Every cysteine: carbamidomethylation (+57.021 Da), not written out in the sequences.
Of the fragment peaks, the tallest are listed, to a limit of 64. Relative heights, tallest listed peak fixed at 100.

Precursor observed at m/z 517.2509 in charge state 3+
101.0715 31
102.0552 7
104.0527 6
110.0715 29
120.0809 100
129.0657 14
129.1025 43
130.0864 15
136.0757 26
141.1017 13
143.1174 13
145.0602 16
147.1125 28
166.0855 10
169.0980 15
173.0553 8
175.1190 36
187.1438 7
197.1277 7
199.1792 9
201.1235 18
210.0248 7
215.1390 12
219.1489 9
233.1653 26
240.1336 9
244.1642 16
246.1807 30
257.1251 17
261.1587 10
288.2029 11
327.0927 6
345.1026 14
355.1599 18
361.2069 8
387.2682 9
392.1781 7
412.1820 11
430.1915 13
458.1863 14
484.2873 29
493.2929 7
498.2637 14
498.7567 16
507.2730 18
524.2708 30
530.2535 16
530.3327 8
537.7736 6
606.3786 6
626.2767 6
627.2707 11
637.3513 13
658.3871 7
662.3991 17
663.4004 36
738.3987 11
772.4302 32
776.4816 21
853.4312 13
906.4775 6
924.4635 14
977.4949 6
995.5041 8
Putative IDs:
1. DGN[+0.9840]GIPAADTLYDVK | 95%
Monoisotopic mass: 1548.7308 Da | Precursor error: +0.1 ppm | Explained intensity: 34% | Cleavages seen: 12 of 14 | Protein's organism: Mus musculus | Neutral mass: 1548.731 Da | Order taken from the database: D1-G2, N3-G4
Interpreted peaks: 147.1125 (y1), 246.1807 (y2), 361.2069 (y3), 524.2708 (y4), 637.3513 (y5), 738.3987 (y6), 853.4312 (y7), 924.4635 (y8), 995.5041 (y9), 173.0553 (b2), 345.1026 (b4), 458.1863 (b5), 626.2767 (b7), 129.1025 (y1-H2O), 130.0864 (y1-NH3), 977.4949 (y9-H2O), 537.7736 (y10-H2O++), 327.0927 (b4-H2O), 145.0602 (a2), 430.1915 (a5), 240.1336 (internal-PAA), 355.1599 (internal-PAAD), 392.1781 (internal-LYD), 136.0757 (imm. Y)

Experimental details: Species: Mus musculus. Recorded for this sample: genotype: wild type; material: intestine; extract: integral membrane fraction (carbonate-extracted); time: adult. Proteins were subjected to digestion with trypsin.